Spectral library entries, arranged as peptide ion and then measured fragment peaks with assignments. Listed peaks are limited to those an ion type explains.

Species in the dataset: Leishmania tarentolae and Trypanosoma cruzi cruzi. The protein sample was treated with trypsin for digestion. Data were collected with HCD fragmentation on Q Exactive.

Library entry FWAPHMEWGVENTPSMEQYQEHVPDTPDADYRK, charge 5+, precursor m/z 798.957
306.160:33 a2
314.134:11 int PDT
326.674:9 y5++
327.130:9 int ENT-H2O
334.155:41 b2
345.142:6 int ENT
405.192:9 b3
432.715:26 y7++
445.176:7 int PSME
466.278:45 y3
483.236:11 y8++
495.202:7 int PHME
581.305:7 y4
589.278:21 y10++
652.345:18 y5
738.302:8 int PHMEWG
767.369:13 y6
770.344:9 b6
793.353:10 b13++
802.695:31 y20+++
836.380:7 y21+++
864.424:33 y7
899.389:16 b7
908.408:12 y15-H2O++
917.428:7 y15++
965.473:21 y8
972.948:6 y16-NH3++
1037.460:12 y17-NH3++
1045.979:8 y17++
1085.471:11 b8
1111.492:8 y18++
1142.486:33 b9
1155.020:9 y19++
1155.516:15 y19++ isotope
1177.550:100 y10
1203.539:18 y20++
1241.557:27 b10
1276.629:9 y11
1370.594:12 b11
1371.601:12 b11 isotope
Est. probability: 99%

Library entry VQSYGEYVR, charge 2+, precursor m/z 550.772
84.045:5 immonium E-H2O
101.071:7 immonium Q
136.076:20 immonium Y
175.119:19 y1
187.071:2 int GE
188.103:2 int QS-CO
198.087:4 int QS-H2O
200.139:6 a2
211.108:32 b2-NH3
216.098:4 int QS
228.134:44 b2
257.159:2 y2-NH3
263.138:2 int YV
274.188:4 y2
297.155:6 b3-H2O
298.139:1 b3-NH3
315.167:7 b3
350.132:3 int YGE
420.223:3 y3-NH3
437.250:13 y3
492.233:3 y8-H2O++
566.296:4 y4
623.315:24 y5
786.380:20 y6
855.396:2 y7-H2O
856.387:2 y7-NH3
873.411:100 y7
984.442:11 y8-NH3
1001.462:5 y8
Est. probability: 99%